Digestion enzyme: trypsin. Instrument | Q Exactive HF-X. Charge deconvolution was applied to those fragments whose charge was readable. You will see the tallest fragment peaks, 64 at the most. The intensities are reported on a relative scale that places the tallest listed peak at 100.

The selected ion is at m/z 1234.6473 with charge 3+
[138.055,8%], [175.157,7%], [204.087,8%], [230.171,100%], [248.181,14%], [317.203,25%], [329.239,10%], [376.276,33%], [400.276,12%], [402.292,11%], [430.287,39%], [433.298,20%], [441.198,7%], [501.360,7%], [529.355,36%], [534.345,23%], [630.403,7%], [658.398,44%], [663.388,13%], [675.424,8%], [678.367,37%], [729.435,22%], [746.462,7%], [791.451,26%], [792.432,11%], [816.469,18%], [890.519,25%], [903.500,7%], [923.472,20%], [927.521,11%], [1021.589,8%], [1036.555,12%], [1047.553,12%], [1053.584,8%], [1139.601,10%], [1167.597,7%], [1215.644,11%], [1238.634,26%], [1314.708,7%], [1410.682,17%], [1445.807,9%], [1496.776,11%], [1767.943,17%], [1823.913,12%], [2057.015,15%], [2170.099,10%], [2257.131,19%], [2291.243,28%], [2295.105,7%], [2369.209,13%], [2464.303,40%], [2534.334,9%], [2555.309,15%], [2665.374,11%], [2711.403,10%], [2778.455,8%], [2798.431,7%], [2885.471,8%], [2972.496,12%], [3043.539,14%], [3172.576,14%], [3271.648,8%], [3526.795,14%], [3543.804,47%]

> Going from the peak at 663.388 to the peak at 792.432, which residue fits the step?
The step is 129.044; glutamate (E) has residue mass 129.043 and matches it.

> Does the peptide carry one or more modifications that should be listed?
Yes. To report: a TMT 6/10/11-plex tag on the N-terminus, carbamidomethylation on C16, a TMT 6/10/11-plex tag on K18 and a TMT 6/10/11-plex tag on K29.

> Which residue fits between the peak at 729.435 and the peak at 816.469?
They sit 87.034 apart, and that matches serine (S) (residue mass 87.032).

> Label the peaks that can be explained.
* 376.276 = y1
* 433.298 = y2
* 534.345 = y3
* 663.388 = y4
* 792.432 = y5
* 923.472 = y6
* 1036.555 = y7
* 1167.597 = y8
* 1238.634 = y9
* 1410.682 = y11
* 1767.943 = y12
* 2057.015 = y14
* 2170.099 = y15
* 2257.131 = y16
* 317.203 = b1
* 430.287 = b2
* 529.355 = b3
* 658.398 = b4
* 729.435 = b5
* 816.469 = b6
* 903.500 = b7
* 1047.553 = b9
* 1445.807 = b13
* 2464.303 = b20
* 1215.644 = b11-18
* 1314.708 = b12-18
* 402.292 = a2
* 501.360 = a3
* 630.403 = a4
* 230.171 = tag ion

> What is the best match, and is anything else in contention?
#1 [TMT6plex]-SLVEASSSGVSVLSLC[Carbamidomethyl]EK[TMT6plex]GDAMIMEETGK[TMT6plex] 99%

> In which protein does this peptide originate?
Proliferation-associated protein 2G4 (PA2G4, Q9UQ80), residues 34 to 62.

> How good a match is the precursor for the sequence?
Calculated m/z 1234.6467 implies an error of +0.5 ppm.

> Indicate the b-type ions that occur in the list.
b1, b2, b3, b4, b5, b6, b7, b9, b13 and b20.